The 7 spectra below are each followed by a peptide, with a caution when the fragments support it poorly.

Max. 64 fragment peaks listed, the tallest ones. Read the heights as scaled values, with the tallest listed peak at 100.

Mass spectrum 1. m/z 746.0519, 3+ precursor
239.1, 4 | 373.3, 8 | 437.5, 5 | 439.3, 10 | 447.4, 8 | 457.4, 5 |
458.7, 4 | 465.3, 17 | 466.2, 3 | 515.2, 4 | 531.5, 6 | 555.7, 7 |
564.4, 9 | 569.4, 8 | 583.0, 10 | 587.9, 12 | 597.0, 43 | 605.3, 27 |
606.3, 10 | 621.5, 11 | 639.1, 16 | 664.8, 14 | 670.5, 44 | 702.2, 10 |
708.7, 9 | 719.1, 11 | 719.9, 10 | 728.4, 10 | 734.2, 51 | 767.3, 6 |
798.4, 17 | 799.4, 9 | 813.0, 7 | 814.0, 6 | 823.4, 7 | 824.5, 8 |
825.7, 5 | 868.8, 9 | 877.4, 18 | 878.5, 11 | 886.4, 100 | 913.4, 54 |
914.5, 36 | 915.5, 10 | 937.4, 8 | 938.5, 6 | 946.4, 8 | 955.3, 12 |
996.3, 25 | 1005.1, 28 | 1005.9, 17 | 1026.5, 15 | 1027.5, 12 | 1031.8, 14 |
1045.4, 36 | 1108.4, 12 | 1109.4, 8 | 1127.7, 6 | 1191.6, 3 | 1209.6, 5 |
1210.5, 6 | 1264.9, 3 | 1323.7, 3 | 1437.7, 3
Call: VKTLLQMVGD[Dehydrated]AAAGMEYLESK [medium, 80%]; else none of these [very low, 20%]
Peak labels:
239.1, 4 (?) | 373.3, 8 (?) | 437.5, 5 (?) | 439.3, 10 (?) | 447.4, 8 (?) | 457.4, 5 (b8++) |
458.7, 4 (?) | 465.3, 17 (?) | 466.2, 3 (?) | 515.2, 4 (?) | 531.5, 6 (?) | 555.7, 7 (?) |
564.4, 9 (?) | 569.4, 8 (?) | 583.0, 10 (?) | 587.9, 12 (?) | 597.0, 43 (?) | 605.3, 27 (b12++) |
606.3, 10 (?) | 621.5, 11 (?) | 639.1, 16 (y5+) | 664.8, 14 (?) | 670.5, 44 (?) | 702.2, 10 (?) |
708.7, 9 (?) | 719.1, 11 (?) | 719.9, 10 (?) | 728.4, 10 (?) | 734.2, 51 (?) | 767.3, 6 (?) |
798.4, 17 (?) | 799.4, 9 (?) | 813.0, 7 (?) | 814.0, 6 (?) | 823.4, 7 (?) | 824.5, 8 (?) |
825.7, 5 (?) | 868.8, 9 (?) | 877.4, 18 (?) | 878.5, 11 (?) | 886.4, 100 (?) | 913.4, 54 (b8+) |
914.5, 36 (b8+ iso1) | 915.5, 10 (?) | 937.4, 8 (b18++) | 938.5, 6 (?) | 946.4, 8 (?) | 955.3, 12 (?) |
996.3, 25 (?) | 1005.1, 28 (y19++) | 1005.9, 17 (?) | 1026.5, 15 (?) | 1027.5, 12 (?) | 1031.8, 14 (?) |
1045.4, 36 (b20++) | 1108.4, 12 (?) | 1109.4, 8 (?) | 1127.7, 6 (?) | 1191.6, 3 (b12-H2O+) | 1209.6, 5 (b12+) |
1210.5, 6 (?) | 1264.9, 3 (?) | 1323.7, 3 (y13+) | 1437.7, 3 (?)

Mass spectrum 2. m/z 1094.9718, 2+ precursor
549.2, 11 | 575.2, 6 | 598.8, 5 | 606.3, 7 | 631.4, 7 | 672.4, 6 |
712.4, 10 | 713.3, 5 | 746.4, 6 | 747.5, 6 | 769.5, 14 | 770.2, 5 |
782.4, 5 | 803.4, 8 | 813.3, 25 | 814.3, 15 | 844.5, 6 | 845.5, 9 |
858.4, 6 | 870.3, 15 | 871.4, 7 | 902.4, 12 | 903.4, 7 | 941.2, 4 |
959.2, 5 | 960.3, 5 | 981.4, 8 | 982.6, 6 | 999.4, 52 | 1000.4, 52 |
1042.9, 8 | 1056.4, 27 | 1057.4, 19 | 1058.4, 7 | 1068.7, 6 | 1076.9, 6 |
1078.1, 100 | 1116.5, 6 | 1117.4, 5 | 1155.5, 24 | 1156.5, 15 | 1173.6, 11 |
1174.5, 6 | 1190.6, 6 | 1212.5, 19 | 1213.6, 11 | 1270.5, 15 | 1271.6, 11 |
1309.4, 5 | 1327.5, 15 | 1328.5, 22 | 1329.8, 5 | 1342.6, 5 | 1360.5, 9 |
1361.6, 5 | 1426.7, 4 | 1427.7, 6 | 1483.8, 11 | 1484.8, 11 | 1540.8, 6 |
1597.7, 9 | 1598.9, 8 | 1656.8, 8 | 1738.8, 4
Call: unknown

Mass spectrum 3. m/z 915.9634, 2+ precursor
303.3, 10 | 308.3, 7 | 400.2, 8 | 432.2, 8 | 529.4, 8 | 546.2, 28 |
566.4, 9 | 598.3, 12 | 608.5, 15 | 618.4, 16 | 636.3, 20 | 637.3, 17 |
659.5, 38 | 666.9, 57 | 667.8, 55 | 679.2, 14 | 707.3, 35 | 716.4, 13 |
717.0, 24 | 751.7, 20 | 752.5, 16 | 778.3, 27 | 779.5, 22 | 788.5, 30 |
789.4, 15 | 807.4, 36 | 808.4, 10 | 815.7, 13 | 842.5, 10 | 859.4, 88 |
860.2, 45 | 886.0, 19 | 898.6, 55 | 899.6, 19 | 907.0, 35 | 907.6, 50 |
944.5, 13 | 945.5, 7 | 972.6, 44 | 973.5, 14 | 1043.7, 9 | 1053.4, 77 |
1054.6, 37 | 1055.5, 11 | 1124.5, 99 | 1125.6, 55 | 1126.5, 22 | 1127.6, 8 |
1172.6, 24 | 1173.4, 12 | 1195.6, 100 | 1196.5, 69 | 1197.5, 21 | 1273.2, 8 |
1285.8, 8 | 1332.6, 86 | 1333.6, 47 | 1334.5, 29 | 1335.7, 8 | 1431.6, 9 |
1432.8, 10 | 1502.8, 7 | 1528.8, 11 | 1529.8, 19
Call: ISQAVHAAH[Carbamidomethyl]AEINEAGR [fairly high, 90%]
Elemental formula: C76H123N27O26
Intensity explained: 67%
Bond coverage: 12 of 16
Residues the ladder does not order: I1-Q3, A15-R17
Peak labels:
303.3, 10 (y3+) | 308.3, 7 (?) | 400.2, 8 (b4+) | 432.2, 8 (y4+) | 529.4, 8 (y5-NH3+) | 546.2, 28 (y5+) |
566.4, 9 (?) | 598.3, 12 (y11++) | 608.5, 15 (?) | 618.4, 16 (?) | 636.3, 20 (b6+) | 637.3, 17 (?) |
659.5, 38 (y6+) | 666.9, 57 (y12++) | 667.8, 55 (?) | 679.2, 14 (?) | 707.3, 35 (b7+) | 716.4, 13 (y13++) |
717.0, 24 (?) | 751.7, 20 (y14++) | 752.5, 16 (?) | 778.3, 27 (b8+) | 779.5, 22 (?) | 788.5, 30 (y7+) |
789.4, 15 (y7+ iso1) | 807.4, 36 (?) | 808.4, 10 (?) | 815.7, 13 (?) | 842.5, 10 (?) | 859.4, 88 (y8+) |
860.2, 45 (y8+ iso1) | 886.0, 19 (?) | 898.6, 55 (?) | 899.6, 19 (?) | 907.0, 35 (parent-H2O++) | 907.6, 50 (?) |
944.5, 13 (a9+) | 945.5, 7 (?) | 972.6, 44 (b9+) | 973.5, 14 (b9+ iso1) | 1043.7, 9 (?) | 1053.4, 77 (y9+) |
1054.6, 37 (y9+ iso1) | 1055.5, 11 (?) | 1124.5, 99 (y10+) | 1125.6, 55 (y10+ iso1) | 1126.5, 22 (?) | 1127.6, 8 (?) |
1172.6, 24 (b11+) | 1173.4, 12 (?) | 1195.6, 100 (y11+) | 1196.5, 69 (y11+ iso1) | 1197.5, 21 (?) | 1273.2, 8 (?) |
1285.8, 8 (?) | 1332.6, 86 (y12+) | 1333.6, 47 (y12+ iso1) | 1334.5, 29 (?) | 1335.7, 8 (?) | 1431.6, 9 (y13+) |
1432.8, 10 (?) | 1502.8, 7 (y14+) | 1528.8, 11 (b14+) | 1529.8, 19 (?)

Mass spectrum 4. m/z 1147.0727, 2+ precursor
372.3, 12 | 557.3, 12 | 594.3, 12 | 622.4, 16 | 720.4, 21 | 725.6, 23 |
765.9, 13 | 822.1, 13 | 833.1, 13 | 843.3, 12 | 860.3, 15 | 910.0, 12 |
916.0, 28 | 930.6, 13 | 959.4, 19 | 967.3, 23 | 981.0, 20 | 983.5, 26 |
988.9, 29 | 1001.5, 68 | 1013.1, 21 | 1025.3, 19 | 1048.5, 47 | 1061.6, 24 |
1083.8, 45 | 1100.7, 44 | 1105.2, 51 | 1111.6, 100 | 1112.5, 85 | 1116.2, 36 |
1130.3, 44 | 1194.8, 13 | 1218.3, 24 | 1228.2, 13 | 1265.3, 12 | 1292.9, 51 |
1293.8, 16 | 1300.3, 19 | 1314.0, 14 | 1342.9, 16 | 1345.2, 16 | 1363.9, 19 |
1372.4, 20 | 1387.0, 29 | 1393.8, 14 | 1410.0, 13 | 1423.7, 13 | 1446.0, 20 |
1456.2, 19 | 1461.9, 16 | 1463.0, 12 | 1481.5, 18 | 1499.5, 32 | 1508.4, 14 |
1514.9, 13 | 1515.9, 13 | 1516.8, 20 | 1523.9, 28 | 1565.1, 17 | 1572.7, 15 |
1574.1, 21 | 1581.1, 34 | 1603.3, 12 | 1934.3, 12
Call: TTAPSVYPLAPVC[Carbamidomethyl]GGTTGSSVTLG [medium, 80%]; else none of these [very low, 20%]
Peak labels:
372.3, 12 (?) | 557.3, 12 (b6+) | 594.3, 12 (?) | 622.4, 16 (?) | 720.4, 21 (b7+) | 725.6, 23 (?) |
765.9, 13 (?) | 822.1, 13 (?) | 833.1, 13 (?) | 843.3, 12 (?) | 860.3, 15 (?) | 910.0, 12 (?) |
916.0, 28 (?) | 930.6, 13 (b9+) | 959.4, 19 (?) | 967.3, 23 (?) | 981.0, 20 (?) | 983.5, 26 (b10-H2O+) |
988.9, 29 (?) | 1001.5, 68 (b10+) | 1013.1, 21 (?) | 1025.3, 19 (?) | 1048.5, 47 (?) | 1061.6, 24 (?) |
1083.8, 45 (?) | 1100.7, 44 (?) | 1105.2, 51 (?) | 1111.6, 100 (?) | 1112.5, 85 (?) | 1116.2, 36 (?) |
1130.3, 44 (?) | 1194.8, 13 (?) | 1218.3, 24 (?) | 1228.2, 13 (?) | 1265.3, 12 (?) | 1292.9, 51 (y14+) |
1293.8, 16 (y14+ iso1) | 1300.3, 19 (?) | 1314.0, 14 (?) | 1342.9, 16 (?) | 1345.2, 16 (?) | 1363.9, 19 (y15+) |
1372.4, 20 (?) | 1387.0, 29 (?) | 1393.8, 14 (?) | 1410.0, 13 (?) | 1423.7, 13 (?) | 1446.0, 20 (?) |
1456.2, 19 (?) | 1461.9, 16 (?) | 1463.0, 12 (?) | 1481.5, 18 (?) | 1499.5, 32 (?) | 1508.4, 14 (?) |
1514.9, 13 (?) | 1515.9, 13 (?) | 1516.8, 20 (?) | 1523.9, 28 (?) | 1565.1, 17 (?) | 1572.7, 15 (?) |
1574.1, 21 (y17+) | 1581.1, 34 (?) | 1603.3, 12 (?) | 1934.3, 12 (?)

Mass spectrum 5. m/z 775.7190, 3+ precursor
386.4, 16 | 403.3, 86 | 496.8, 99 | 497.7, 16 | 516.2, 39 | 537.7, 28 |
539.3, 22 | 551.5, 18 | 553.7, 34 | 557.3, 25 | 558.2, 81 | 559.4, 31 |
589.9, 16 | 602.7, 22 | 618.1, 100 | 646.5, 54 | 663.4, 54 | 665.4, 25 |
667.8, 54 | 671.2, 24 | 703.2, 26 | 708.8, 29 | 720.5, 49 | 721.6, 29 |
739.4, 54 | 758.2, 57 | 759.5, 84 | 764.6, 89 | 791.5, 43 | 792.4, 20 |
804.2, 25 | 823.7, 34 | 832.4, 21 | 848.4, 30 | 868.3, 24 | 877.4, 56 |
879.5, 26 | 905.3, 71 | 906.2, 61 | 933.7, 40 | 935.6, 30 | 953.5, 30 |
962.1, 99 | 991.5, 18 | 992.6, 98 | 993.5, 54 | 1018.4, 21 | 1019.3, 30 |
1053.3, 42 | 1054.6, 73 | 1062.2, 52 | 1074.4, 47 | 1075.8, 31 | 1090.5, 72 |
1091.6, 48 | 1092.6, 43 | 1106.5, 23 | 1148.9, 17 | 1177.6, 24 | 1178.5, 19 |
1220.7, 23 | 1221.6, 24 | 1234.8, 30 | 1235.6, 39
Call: [Carbamidomethyl]-QVGFC[Carbamidomethyl]AQWSLDNLFLKEGR [very low, 35%]; else none of these [medium, 65%]
Peak labels:
386.4, 16 (?) | 403.3, 86 (?) | 496.8, 99 (?) | 497.7, 16 (?) | 516.2, 39 (?) | 537.7, 28 (?) |
539.3, 22 (?) | 551.5, 18 (?) | 553.7, 34 (?) | 557.3, 25 (?) | 558.2, 81 (?) | 559.4, 31 (?) |
589.9, 16 (?) | 602.7, 22 (?) | 618.1, 100 (b10++) | 646.5, 54 (y11++) | 663.4, 54 (?) | 665.4, 25 (?) |
667.8, 54 (?) | 671.2, 24 (?) | 703.2, 26 (b6-NH3+) | 708.8, 29 (?) | 720.5, 49 (b6+) | 721.6, 29 (b6+ iso1) |
739.4, 54 (y12++) | 758.2, 57 (?) | 759.5, 84 (?) | 764.6, 89 (?) | 791.5, 43 (?) | 792.4, 20 (?) |
804.2, 25 (?) | 823.7, 34 (?) | 832.4, 21 (?) | 848.4, 30 (b7+) | 868.3, 24 (?) | 877.4, 56 (?) |
879.5, 26 (?) | 905.3, 71 (?) | 906.2, 61 (?) | 933.7, 40 (?) | 935.6, 30 (?) | 953.5, 30 (?) |
962.1, 99 (?) | 991.5, 18 (?) | 992.6, 98 (y16++) | 993.5, 54 (?) | 1018.4, 21 (?) | 1019.3, 30 (?) |
1053.3, 42 (?) | 1054.6, 73 (?) | 1062.2, 52 (?) | 1074.4, 47 (?) | 1075.8, 31 (?) | 1090.5, 72 (?) |
1091.6, 48 (?) | 1092.6, 43 (?) | 1106.5, 23 (?) | 1148.9, 17 (?) | 1177.6, 24 (?) | 1178.5, 19 (?) |
1220.7, 23 (?) | 1221.6, 24 (?) | 1234.8, 30 (?) | 1235.6, 39 (?)

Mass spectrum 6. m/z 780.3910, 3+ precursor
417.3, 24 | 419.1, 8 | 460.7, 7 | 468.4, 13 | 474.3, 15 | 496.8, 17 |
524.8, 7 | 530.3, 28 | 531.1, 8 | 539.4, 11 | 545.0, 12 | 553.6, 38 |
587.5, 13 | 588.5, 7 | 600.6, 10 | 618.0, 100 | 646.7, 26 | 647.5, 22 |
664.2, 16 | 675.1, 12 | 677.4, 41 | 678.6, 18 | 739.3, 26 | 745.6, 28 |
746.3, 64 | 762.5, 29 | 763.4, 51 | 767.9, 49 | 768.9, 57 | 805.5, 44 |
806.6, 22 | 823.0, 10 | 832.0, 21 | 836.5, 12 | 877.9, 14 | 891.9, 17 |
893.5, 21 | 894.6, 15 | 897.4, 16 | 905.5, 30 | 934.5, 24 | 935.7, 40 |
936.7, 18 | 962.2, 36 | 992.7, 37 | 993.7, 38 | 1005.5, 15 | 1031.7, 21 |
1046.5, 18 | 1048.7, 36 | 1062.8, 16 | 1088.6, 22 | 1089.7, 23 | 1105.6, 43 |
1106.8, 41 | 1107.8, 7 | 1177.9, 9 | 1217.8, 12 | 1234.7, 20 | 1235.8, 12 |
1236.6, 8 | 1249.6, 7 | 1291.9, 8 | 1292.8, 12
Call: [Carbamidomethyl]-GKLFDSTIADEGTWTLEDRK [low, 50%]; else GKLFDSTIAD[Carbamidomethyl]EGTWTLEDRK [very low, 5%]; else none of these [low, 45%]
The fragments leave the site open.
Peak labels under the best match:
417.3, 24 (?) | 419.1, 8 (?) | 460.7, 7 (b8++) | 468.4, 13 (?) | 474.3, 15 (y7++ or y12+++) | 496.8, 17 (?) |
524.8, 7 (y8++) | 530.3, 28 (y4-NH3+) | 531.1, 8 (?) | 539.4, 11 (?) | 545.0, 12 (?) | 553.6, 38 (b10++) |
587.5, 13 (?) | 588.5, 7 (?) | 600.6, 10 (?) | 618.0, 100 (y10++ or b11++) | 646.7, 26 (b12++) | 647.5, 22 (?) |
664.2, 16 (?) | 675.1, 12 (?) | 677.4, 41 (?) | 678.6, 18 (?) | 739.3, 26 (?) | 745.6, 28 (?) |
746.3, 64 (?) | 762.5, 29 (?) | 763.4, 51 (?) | 767.9, 49 (?) | 768.9, 57 (?) | 805.5, 44 (?) |
806.6, 22 (?) | 823.0, 10 (?) | 832.0, 21 (?) | 836.5, 12 (?) | 877.9, 14 (?) | 891.9, 17 (?) |
893.5, 21 (?) | 894.6, 15 (?) | 897.4, 16 (b16++) | 905.5, 30 (?) | 934.5, 24 (?) | 935.7, 40 (?) |
936.7, 18 (?) | 962.2, 36 (?) | 992.7, 37 (y17++) | 993.7, 38 (?) | 1005.5, 15 (?) | 1031.7, 21 (?) |
1046.5, 18 (?) | 1048.7, 36 (y8+) | 1062.8, 16 (?) | 1088.6, 22 (?) | 1089.7, 23 (?) | 1105.6, 43 (y9+ or b10+) |
1106.8, 41 (?) | 1107.8, 7 (?) | 1177.9, 9 (?) | 1217.8, 12 (?) | 1234.7, 20 (y10+ or b11+) | 1235.8, 12 (?) |
1236.6, 8 (?) | 1249.6, 7 (?) | 1291.9, 8 (b12+) | 1292.8, 12 (?)

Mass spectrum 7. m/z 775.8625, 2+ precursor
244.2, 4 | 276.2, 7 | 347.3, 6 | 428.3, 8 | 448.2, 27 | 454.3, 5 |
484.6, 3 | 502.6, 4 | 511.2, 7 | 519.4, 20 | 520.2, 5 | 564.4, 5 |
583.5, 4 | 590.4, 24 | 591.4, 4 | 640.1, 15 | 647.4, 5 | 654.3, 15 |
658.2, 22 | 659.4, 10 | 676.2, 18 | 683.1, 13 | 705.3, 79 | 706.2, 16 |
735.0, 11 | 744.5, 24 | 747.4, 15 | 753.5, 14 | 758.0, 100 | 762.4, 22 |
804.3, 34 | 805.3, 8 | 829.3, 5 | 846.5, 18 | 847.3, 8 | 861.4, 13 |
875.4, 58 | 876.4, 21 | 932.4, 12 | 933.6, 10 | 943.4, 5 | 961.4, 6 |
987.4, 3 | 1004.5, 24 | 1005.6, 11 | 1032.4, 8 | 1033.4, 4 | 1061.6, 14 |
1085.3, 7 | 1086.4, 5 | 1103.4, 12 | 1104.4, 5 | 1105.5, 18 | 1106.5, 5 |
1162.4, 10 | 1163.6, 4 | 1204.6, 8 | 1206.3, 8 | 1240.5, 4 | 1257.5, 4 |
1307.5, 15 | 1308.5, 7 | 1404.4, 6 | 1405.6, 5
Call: [Carbamidomethyl]-GETTTEAVDAATAEK [low, 50%]; else GE[Carbamidomethyl]TTTEAVDAATAEK [very low, 25%]; else none of these [very low, 25%]
The fragments leave the site open.
Peak labels under the best match:
244.2, 4 (b2+) | 276.2, 7 (y2+) | 347.3, 6 (y3+) | 428.3, 8 (b4-H2O+) | 448.2, 27 (y4+) | 454.3, 5 (?) |
484.6, 3 (?) | 502.6, 4 (y10++) | 511.2, 7 (?) | 519.4, 20 (y5+) | 520.2, 5 (y5+ iso1) | 564.4, 5 (?) |
583.5, 4 (?) | 590.4, 24 (y6+) | 591.4, 4 (y6+ iso1) | 640.1, 15 (?) | 647.4, 5 (?) | 654.3, 15 (y13++) |
658.2, 22 (b6-H2O+) | 659.4, 10 (b6-H2O+ iso1) | 676.2, 18 (b6+) | 683.1, 13 (?) | 705.3, 79 (y7+) | 706.2, 16 (y7+ iso1) |
735.0, 11 (?) | 744.5, 24 (?) | 747.4, 15 (b7+) | 753.5, 14 (?) | 758.0, 100 (?) | 762.4, 22 (?) |
804.3, 34 (y8+) | 805.3, 8 (y8+ iso1) | 829.3, 5 (?) | 846.5, 18 (b8+) | 847.3, 8 (b8+ iso1) | 861.4, 13 (?) |
875.4, 58 (y9+) | 876.4, 21 (y9+ iso1) | 932.4, 12 (?) | 933.6, 10 (?) | 943.4, 5 (b9-H2O+) | 961.4, 6 (b9+) |
987.4, 3 (y10-NH3+) | 1004.5, 24 (y10+) | 1005.6, 11 (y10+ iso1) | 1032.4, 8 (b10+) | 1033.4, 4 (b10+ iso1) | 1061.6, 14 (?) |
1085.3, 7 (b11-H2O+) | 1086.4, 5 (b11-H2O+ iso1) | 1103.4, 12 (b11+) | 1104.4, 5 (b11+ iso1) | 1105.5, 18 (y11+) | 1106.5, 5 (y11+ iso1) |
1162.4, 10 (?) | 1163.6, 4 (?) | 1204.6, 8 (b12+) | 1206.3, 8 (y12+) | 1240.5, 4 (?) | 1257.5, 4 (b13-H2O+) |
1307.5, 15 (y13+) | 1308.5, 7 (y13+ iso1) | 1404.4, 6 (b14+) | 1405.6, 5 (?)

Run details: Organism of origin: Mus musculus. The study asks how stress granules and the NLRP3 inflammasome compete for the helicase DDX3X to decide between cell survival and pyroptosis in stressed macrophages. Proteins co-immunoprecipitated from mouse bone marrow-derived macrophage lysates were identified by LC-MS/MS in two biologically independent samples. The proteins had been digested by trypsin. The instrument in this experiment was Q Exactive. The fragment scans are low resolution (about ±0.5 m/z).